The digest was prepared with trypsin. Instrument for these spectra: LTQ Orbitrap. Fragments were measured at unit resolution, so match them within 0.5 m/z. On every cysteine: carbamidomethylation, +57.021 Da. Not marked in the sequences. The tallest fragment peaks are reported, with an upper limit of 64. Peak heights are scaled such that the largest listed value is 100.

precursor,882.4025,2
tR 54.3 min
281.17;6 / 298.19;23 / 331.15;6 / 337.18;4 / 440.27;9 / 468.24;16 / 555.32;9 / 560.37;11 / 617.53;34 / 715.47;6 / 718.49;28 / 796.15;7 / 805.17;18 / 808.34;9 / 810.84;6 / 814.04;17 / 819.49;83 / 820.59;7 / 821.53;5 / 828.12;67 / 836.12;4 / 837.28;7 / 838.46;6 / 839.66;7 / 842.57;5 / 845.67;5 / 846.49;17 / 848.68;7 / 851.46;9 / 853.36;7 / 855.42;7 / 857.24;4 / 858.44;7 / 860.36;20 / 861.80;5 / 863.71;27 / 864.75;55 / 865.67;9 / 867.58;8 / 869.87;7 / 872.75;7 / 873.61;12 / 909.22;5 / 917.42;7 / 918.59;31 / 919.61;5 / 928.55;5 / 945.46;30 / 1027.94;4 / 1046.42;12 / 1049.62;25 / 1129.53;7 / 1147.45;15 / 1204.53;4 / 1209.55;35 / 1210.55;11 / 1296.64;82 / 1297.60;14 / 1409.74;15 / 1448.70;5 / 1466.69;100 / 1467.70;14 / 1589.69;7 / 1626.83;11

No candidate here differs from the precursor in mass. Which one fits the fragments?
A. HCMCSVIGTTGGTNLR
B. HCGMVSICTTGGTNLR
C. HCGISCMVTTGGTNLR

HCGISCMVTTGGTNLR, candidate C. b and y ion matches: 13 for A, 14 for B and 22 for C.

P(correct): 99%
Labelled peaks: 281.17 b2-NH3 | 298.19 b2 | 337.18 b3-H2O | 440.27 a4 | 468.24 b4 | 555.32 b5 | 560.37 y5 | 617.53 y6 | 715.47 b6 | 718.49 y7 | 805.17 y15-H2O^2+ | 814.04 y15^2+ | 819.49 y8 | 820.59 y8 isotope | 846.49 b7 | 873.61 precursor-H2O^2+ | 917.42 a8 | 918.59 y9 | 919.61 y9 isotope | 945.46 b8 | 1046.42 b9 | 1049.62 y10 | 1129.53 b10-H2O | 1147.45 b10 | 1204.53 b11 | 1209.55 y11 | 1210.55 y11 isotope | 1296.64 y12 | 1297.60 y12 isotope | 1409.74 y13 | 1466.69 y14 | 1467.70 y14 isotope | 1589.69 b15 | 1626.83 y15